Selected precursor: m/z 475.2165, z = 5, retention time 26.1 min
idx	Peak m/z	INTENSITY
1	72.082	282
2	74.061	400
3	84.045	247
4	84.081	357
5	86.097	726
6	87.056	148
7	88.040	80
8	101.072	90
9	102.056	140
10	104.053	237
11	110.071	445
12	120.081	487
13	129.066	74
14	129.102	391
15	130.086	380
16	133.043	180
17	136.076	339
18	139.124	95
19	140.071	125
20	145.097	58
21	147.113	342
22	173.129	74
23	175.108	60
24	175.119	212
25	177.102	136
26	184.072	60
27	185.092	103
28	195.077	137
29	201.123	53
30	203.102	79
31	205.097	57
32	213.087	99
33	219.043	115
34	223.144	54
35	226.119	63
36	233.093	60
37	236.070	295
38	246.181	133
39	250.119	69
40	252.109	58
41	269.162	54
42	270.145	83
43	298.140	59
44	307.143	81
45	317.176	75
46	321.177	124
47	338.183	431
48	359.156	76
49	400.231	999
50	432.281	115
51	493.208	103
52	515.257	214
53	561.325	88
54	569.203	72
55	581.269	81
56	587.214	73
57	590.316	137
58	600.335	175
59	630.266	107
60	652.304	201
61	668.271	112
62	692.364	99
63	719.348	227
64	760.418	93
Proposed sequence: TTNYESIHNHNAFAAAHGEC[+57.0215]K
Estimated confidence: good
Modified residues: carbamidomethylation on C20
Molecular formula: C100H146N32O34S
Mass error: +2.6 ppm
Matched intensity: 49%
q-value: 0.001
Interpreted peaks:
86.097,immonium L/I
120.081,immonium F
110.071,immonium H
338.183,internal-SIH
74.061,y1(2+)
129.102,y1-H2O
130.086,y1-NH3
84.081,immonium K-NH3
147.113,y1
136.076,immonium Y
84.045,immonium E-H2O
133.043,immonium C(cam)
87.056,immonium N
102.056,immonium E
630.266,y5
185.092,b2-H2O
493.208,y4
307.143,y2
203.102,b2
175.108,a2

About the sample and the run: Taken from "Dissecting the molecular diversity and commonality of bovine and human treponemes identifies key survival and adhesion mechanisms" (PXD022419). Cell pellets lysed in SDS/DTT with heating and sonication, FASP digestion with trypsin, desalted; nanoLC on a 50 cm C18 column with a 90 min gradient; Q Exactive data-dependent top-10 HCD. Sample conditions: organism: Treponema phagedenis; material: cell pellet. Cleaved with trypsin. The instrument was Q Exactive.